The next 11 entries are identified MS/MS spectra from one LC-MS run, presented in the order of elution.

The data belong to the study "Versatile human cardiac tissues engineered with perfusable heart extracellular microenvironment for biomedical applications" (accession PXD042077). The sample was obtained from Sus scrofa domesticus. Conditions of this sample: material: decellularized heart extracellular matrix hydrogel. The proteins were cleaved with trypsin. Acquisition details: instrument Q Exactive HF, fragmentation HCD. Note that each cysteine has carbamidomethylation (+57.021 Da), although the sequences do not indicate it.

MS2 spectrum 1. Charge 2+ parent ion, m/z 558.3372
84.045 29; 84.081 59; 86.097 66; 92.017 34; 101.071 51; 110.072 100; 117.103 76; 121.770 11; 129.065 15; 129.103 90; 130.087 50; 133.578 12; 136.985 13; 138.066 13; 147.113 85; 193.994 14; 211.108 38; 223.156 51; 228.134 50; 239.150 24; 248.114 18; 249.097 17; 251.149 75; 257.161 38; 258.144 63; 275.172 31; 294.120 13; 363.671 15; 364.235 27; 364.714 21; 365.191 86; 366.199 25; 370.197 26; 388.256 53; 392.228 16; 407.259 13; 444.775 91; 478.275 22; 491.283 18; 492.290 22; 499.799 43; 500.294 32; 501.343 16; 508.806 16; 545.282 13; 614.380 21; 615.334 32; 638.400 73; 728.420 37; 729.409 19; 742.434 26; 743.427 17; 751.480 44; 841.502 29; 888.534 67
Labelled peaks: 147.113 y1 | 275.172 y2 | 388.256 y3 | 501.343 y4 | 638.400 y5 | 751.480 y6 | 888.534 y7 | 444.775 y7²⁺ | 508.806 y8²⁺ | 228.134 b2 | 365.191 b3 | 478.275 b4 | 615.334 b5 | 728.420 b6 | 364.714 b6²⁺ | 841.502 b7 | 129.103 y1-H2O | 130.087 y1-NH3 | 257.161 y2-H2O | 258.144 y2-NH3 | 500.294 y8-NH3²⁺ | 211.108 b2-NH3 | 223.156 int(HI-CO) | 251.149 int(HI) | 364.235 int(IHL) | 492.290 int(HLLQ) | 84.045 imm(Q-NH3) | 84.081 imm(K-NH3) | 86.097 imm(L/I) | 101.071 imm(Q) | 110.072 imm(H)
Shortlist:
#1 VQHIHLLQK: 0.99
Chemical formula: C51H86N16O12; Order not fixed by the main ion series: none

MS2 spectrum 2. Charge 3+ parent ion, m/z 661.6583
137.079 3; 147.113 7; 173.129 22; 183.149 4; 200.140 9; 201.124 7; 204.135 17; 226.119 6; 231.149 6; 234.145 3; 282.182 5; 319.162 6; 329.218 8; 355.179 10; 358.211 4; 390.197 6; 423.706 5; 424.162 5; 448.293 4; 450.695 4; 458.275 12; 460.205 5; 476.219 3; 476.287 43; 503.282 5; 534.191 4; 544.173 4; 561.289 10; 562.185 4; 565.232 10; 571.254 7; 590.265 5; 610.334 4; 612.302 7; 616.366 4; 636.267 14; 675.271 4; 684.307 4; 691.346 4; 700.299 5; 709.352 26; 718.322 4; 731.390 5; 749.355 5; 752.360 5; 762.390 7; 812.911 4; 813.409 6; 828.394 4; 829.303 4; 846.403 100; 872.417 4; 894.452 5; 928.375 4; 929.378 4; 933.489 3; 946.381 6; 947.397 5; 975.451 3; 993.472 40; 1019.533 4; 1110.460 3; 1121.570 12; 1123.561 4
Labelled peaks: 147.113 y1 | 204.135 y2 | 319.162 y3 | 390.197 y4 | 503.282 y5 | 616.366 y6 | 731.390 y7 | 894.452 y8 | 762.390 y14²⁺ | 812.911 y15²⁺ | 460.205 b4 | 684.307 b12²⁺ | 813.409 y15²⁺ M+1
Shortlist:
#1 DDKTLESGDKYDIIADGK: 0.90
Chemical formula: C84H135N21O34; Order not fixed by the main ion series: D1-K3, L5-K10
Probably mixed in: SLKFPLACEEK [z=2] - 201.124 b2 | 329.218 b3 | 476.287 b4 | 565.232 y4 | 636.267 y5 | 749.355 y6 | 846.403 y7 | 993.472 y8 | 1121.570 y9

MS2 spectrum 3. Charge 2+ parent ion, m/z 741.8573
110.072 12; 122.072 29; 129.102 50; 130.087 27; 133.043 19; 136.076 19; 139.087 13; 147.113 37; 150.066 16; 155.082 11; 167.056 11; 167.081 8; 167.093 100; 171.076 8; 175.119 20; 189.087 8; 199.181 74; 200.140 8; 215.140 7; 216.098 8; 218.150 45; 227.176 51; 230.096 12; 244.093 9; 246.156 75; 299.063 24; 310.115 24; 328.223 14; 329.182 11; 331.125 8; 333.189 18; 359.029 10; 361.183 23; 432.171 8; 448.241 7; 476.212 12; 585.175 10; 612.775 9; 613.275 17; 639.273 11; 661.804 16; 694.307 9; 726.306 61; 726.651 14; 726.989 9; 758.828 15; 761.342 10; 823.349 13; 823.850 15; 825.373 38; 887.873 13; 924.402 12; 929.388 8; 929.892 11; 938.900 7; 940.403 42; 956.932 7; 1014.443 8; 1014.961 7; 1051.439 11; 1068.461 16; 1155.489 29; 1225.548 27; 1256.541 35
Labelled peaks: 175.119 y1 | 246.156 y2 | 361.183 y3 | 476.212 y4 | 639.273 y5 | 726.306 y6 | 825.373 y7 | 940.403 y8 | 1068.461 y9 | 1155.489 y10 | 1256.541 y11 | 227.176 b2 | 328.223 b3 | 1051.439 y9-NH3 | 199.181 a2 | 171.076 int(TS-H2O) | 189.087 int(TS) | 215.140 int(LT) | 216.098 int(SQ) | 244.093 int(QD) | 331.125 int(SQD) | 432.171 int(TSQD) | 136.076 imm(Y)
Shortlist:
#1 LLTSQDVSYDDAR: 0.99
Chemical formula: C62H99N17O25; Order not fixed by the main ion series: none

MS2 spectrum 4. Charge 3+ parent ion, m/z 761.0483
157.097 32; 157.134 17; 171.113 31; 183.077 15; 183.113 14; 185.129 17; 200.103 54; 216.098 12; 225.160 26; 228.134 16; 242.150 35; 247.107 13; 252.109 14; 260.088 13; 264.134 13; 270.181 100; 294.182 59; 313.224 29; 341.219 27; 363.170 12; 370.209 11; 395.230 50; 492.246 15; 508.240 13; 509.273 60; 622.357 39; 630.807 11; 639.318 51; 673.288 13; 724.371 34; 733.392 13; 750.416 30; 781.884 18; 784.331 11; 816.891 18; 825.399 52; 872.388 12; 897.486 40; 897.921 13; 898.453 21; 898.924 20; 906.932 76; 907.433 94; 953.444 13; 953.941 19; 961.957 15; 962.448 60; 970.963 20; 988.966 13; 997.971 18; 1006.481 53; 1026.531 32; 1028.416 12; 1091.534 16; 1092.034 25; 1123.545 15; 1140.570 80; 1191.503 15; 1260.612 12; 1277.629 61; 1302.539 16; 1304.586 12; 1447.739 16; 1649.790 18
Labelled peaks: 294.182 y2 | 395.230 y3 | 509.273 y4 | 622.357 y5 | 750.416 y6 | 897.486 y7 | 1026.531 y8 | 1140.570 y9 | 1277.629 y10 | 639.318 y10²⁺ | 1447.739 y12 | 724.371 y12²⁺ | 781.884 y13²⁺ | 1649.790 y14 | 825.399 y14²⁺ | 906.932 y15²⁺ | 970.963 y16²⁺ | 1006.481 y17²⁺ | 1091.534 y19²⁺ | 157.097 b2 | 270.181 b3 | 341.219 b4 | 492.246 y4-NH3 | 733.392 y6-NH3 | 1260.612 y10-NH3 | 630.807 y10-NH3²⁺ | 816.891 y14-NH3²⁺ | 897.921 y15-H2O²⁺ | 961.957 y16-H2O²⁺ | 962.448 y16-NH3²⁺ | 997.971 y17-NH3²⁺ | 1123.545 b11-H2O | 313.224 a4 | 157.134 int(LA-CO) | 171.113 int(GL) | 185.129 int(LA) | 200.103 int(AQ) | 216.098 int(NT) | 228.134 int(LN) | 242.150 int(QL) | 252.109 int(HN) | 260.088 int(SDG) | 370.209 int(GLAQ) | 907.433 y15²⁺ M+1 | 1092.034 y19²⁺ M+1
Shortlist:
#1 VGLAQYSDGLHNEFQLNTFK: 0.99
Chemical formula: C103H153N27O32; Order not fixed by the main ion series: G9-L10, F19-K20

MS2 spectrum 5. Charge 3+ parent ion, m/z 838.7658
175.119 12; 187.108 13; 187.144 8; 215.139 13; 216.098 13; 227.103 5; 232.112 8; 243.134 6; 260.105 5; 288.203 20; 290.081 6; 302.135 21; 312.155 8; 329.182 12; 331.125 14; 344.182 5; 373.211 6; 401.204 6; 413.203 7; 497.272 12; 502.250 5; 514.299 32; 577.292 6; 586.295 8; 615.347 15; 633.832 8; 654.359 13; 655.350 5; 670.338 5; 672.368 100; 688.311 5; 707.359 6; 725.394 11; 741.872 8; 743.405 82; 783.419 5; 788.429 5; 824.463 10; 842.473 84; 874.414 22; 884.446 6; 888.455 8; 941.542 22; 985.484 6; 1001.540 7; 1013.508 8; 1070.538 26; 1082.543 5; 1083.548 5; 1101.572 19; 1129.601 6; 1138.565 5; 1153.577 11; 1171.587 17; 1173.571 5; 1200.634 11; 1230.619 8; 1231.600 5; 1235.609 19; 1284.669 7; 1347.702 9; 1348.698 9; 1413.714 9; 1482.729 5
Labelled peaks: 175.119 y1 | 288.203 y2 | 514.299 y4 | 615.347 y5 | 672.368 y6 | 743.405 y7 | 842.473 y8 | 941.542 y9 | 1101.572 y10 | 1230.619 y11 | 187.108 b2 | 302.135 b3 | 401.204 b4 | 502.250 b5 | 874.414 b8 | 1070.538 b10 | 1171.587 b11 | 586.295 b11²⁺ | 1284.669 b12 | 1413.714 b13 | 707.359 b13²⁺ | 497.272 y4-NH3 | 654.359 y6-H2O | 725.394 y7-H2O | 824.463 y8-H2O | 1153.577 b11-H2O | 577.292 b11-H2O²⁺ | 633.832 b12-H2O²⁺ | 373.211 a4 | 187.144 int(TL-CO) | 215.139 int(TL) | 227.103 int(PE) | 232.112 int(CV-CO) | 243.134 int(LE) | 260.105 int(CV) | 290.081 int(EC) | 312.155 int(DPV) | 329.182 int(VAGT) | 344.182 int(TLE) | 413.203 int(DPVT)
Shortlist:
#1 SVDVTEKDPVTLECVVAGTPELR: 0.99
Chemical formula: C107H180N28O39S; Order not fixed by the main ion series: S1-V2, E6-D8, P9-V10, P20-E21

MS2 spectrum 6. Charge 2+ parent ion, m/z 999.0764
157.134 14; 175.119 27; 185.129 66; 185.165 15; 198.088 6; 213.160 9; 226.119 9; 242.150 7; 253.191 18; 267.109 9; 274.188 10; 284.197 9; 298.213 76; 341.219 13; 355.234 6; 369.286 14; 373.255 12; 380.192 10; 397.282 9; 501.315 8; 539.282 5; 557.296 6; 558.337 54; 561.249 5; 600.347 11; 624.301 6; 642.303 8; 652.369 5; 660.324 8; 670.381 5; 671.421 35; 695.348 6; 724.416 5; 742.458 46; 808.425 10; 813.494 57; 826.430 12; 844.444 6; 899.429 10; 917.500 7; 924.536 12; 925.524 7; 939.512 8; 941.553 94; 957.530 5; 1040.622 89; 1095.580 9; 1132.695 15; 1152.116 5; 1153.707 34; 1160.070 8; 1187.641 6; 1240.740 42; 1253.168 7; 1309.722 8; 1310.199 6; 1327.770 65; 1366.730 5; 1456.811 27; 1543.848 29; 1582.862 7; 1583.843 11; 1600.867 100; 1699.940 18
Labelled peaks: 175.119 y1 | 274.188 y2 | 373.255 y3 | 501.315 y4 | 558.337 y5 | 671.421 y6 | 742.458 y7 | 813.494 y8 | 941.553 y9 | 1040.622 y10 | 1153.707 y11 | 1240.740 y12 | 1327.770 y13 | 1456.811 y14 | 1543.848 y15 | 1600.867 y16 | 1699.940 y17 | 185.129 b2 | 298.213 b3 | 397.282 b4 | 670.381 b7 | 844.444 b9 | 957.530 b10 | 924.536 y9-NH3 | 1582.862 y16-H2O | 1583.843 y16-NH3 | 652.369 b7-H2O | 826.430 b9-H2O | 939.512 b10-H2O | 157.134 a2 | 369.286 a4 | 185.165 int(LV-CO) | 213.160 int(LV) | 242.150 int(ALG) | 284.197 int(ALV) | 341.219 int(LVQ)
Shortlist:
#1 IALVGSESSLVQAALGQVVR: 0.99
Chemical formula: C87H153N25O28; Order not fixed by the main ion series: I1-A2

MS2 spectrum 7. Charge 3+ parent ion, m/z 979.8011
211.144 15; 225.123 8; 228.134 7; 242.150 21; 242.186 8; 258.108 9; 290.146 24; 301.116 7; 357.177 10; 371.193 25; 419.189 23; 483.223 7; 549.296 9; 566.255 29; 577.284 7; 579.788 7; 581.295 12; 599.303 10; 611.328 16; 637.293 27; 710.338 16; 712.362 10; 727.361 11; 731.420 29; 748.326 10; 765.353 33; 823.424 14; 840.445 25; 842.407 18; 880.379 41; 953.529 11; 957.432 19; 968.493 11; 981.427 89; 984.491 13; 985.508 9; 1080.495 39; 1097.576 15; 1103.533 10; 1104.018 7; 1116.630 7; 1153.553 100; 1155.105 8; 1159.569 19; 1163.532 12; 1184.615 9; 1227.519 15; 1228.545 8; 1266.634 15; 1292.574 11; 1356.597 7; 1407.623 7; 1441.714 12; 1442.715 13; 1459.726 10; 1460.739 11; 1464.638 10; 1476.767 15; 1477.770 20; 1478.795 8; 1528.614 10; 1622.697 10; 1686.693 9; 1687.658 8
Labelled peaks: 290.146 y2 | 419.189 y3 | 566.255 y4 | 637.293 y5 | 765.353 y6 | 880.379 y7 | 981.427 y8 | 1080.495 y9 | 1528.614 y13 | 1686.693 y15 | 242.150 b2 | 371.193 b3 | 727.361 b6 | 840.445 b7 | 953.529 b8 | 748.326 y6-NH3 | 1163.532 y10-CH4SO | 1292.574 y11-CH4SO | 1622.697 y15-CH4SO | 225.123 b2-NH3 | 710.338 b6-NH3 | 823.424 b7-NH3 | 228.134 int(NL) | 258.108 int(QE) | 357.177 int(LEN)
Shortlist:
#1 LQELENLIANLGTGDEM(ox)VTDQAFEDR: 0.99
Chemical formula: C123H197N33O48S; Order not fixed by the main ion series: L1-Q2, L4-N6, A9-L11, G12-T13, G14-M17, D25-R26

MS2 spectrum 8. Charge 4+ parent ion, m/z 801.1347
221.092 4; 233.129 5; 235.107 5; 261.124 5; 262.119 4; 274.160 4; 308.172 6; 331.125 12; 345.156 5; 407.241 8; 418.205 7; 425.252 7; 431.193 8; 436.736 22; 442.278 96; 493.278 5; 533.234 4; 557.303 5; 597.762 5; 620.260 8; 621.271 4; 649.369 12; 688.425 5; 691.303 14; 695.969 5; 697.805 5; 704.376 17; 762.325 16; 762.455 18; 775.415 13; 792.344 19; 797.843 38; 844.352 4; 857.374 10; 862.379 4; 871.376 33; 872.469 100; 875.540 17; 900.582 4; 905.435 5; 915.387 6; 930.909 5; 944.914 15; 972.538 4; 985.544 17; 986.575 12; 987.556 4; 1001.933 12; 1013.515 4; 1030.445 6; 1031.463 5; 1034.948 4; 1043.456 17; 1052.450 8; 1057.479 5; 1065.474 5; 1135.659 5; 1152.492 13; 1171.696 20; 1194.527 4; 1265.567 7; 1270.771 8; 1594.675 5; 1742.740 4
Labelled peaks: 442.278 y4 | 557.303 y5 | 704.376 y6 | 775.415 y7 | 872.469 y8 | 436.736 y8²⁺ | 985.544 y9 | 493.278 y9²⁺ | 221.092 b2 | 844.352 b7 | 915.387 b8 | 1194.527 b11 | 597.762 b11²⁺ | 1265.567 b12 | 697.805 b13²⁺ | 762.325 b14²⁺ | 1594.675 b15 | 797.843 b15²⁺ | 871.376 b16²⁺ | 944.914 b17²⁺ | 1001.933 b18²⁺ | 1052.450 b19²⁺ | 425.252 y4-NH3 | 862.379 b16-H2O²⁺ | 1043.456 b19-H2O²⁺ | 262.119 int(FN) | 431.193 int(PAFD)
Shortlist:
#1 GYLEDEHAAAHAEEAFFNTILPAFDPAVR: 0.90
Chemical formula: C146H209N37O45; Order not fixed by the main ion series: G1-Y2, L3-H7, A9-H11, P26-R29

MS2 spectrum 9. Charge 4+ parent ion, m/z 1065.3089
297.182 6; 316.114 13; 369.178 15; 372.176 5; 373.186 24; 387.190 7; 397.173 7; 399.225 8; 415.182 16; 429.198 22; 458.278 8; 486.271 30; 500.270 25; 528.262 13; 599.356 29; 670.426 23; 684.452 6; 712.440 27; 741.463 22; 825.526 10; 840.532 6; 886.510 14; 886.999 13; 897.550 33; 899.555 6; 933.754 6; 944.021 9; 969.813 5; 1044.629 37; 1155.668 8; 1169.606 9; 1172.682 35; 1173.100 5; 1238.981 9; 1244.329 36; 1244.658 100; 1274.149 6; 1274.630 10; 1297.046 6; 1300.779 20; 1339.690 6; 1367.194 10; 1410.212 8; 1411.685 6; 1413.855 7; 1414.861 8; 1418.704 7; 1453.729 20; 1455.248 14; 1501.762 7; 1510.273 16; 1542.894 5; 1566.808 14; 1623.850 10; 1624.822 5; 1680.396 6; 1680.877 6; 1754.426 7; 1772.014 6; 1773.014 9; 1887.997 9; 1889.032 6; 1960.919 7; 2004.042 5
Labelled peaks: 670.426 y6 | 741.463 y7 | 840.532 y8 | 897.550 y9 | 1044.629 y10 | 1172.682 y11 | 1300.779 y12 | 1413.855 y13 | 1542.894 y14 | 1772.014 y17 | 886.510 y17²⁺ | 944.021 y18²⁺ | 1173.100 y22²⁺ | 1274.149 y24²⁺ | 1410.212 y27²⁺ | 1453.729 y28²⁺ | 1510.273 y29²⁺ | 1566.808 y30²⁺ | 1244.329 y35³⁺ | 372.176 b3 | 429.198 b4 | 528.262 b5 | 1155.668 y11-NH3 | 1501.762 y29-NH3²⁺ | 500.270 a5 | 316.114 int(EEG) | 373.186 int(PQF) | 415.182 int(EEGV) | 486.271 int(PQFL) | 599.356 int(PQFLI) | 712.440 int(PQFLIL) | 1244.658 y35³⁺ M+1 | 1414.861 y13 M+1 | 1773.014 y17 M+1
Shortlist:
#1 IEEGVPQFLILISSGKSDDEVDDSAAELKQFGVAPLTIAR: 0.99
Chemical formula: C189H305N47O64; Order not fixed by the main ion series: I1-E3, P6-I10, S14-K16, S17-D18, D19-D22, S24-A26, P35-R40

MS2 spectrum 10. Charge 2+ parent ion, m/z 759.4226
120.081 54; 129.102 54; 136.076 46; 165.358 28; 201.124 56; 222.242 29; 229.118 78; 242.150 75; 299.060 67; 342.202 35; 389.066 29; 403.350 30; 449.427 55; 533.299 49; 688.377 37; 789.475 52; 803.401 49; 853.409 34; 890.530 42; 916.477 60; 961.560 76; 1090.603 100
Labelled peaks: 688.377 y7 | 803.401 y8 | 916.477 y9 | 229.118 b2 | 342.202 b3 | 201.124 a2 | 120.081 imm(F)
Shortlist:
#1 DIIFLLDGSVNVGR: 0.90
Chemical formula: C68H112N18O21; Order not fixed by the main ion series: D1-I2, F4-L5, G8-R14

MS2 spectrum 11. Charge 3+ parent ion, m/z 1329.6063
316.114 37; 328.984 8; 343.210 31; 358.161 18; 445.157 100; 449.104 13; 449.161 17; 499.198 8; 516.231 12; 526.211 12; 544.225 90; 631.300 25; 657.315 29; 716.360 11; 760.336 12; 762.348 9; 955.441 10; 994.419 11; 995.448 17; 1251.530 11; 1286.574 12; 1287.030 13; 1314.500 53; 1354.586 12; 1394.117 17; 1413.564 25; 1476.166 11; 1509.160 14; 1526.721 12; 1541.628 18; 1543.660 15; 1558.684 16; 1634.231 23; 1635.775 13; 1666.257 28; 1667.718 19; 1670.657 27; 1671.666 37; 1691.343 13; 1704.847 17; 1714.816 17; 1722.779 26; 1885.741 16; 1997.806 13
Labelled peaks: 343.210 y3 | 631.300 y5 | 760.336 y6 | 1314.500 y10 | 1413.564 y11 | 1541.628 y12 | 1670.657 y13 | 1997.806 y16 | 1286.574 y21²⁺ | 316.114 b3 | 445.157 b4 | 544.225 b5 | 657.315 b6 | 526.211 b5-H2O | 955.441 b9-H2O | 516.231 a5 | 358.161 int(EEV) | 1671.666 y13 M+1
Shortlist:
#1 DAEEVISQTIDTIADM(ox)IKNNVEQVCCSFECQPAR: 0.90
Chemical formula: C163H264N46O62S4; Order not fixed by the main ion series: D1-E3, S7-I13, A14-K18, N19-V21, C25-F28, C30-Q31, P32-R34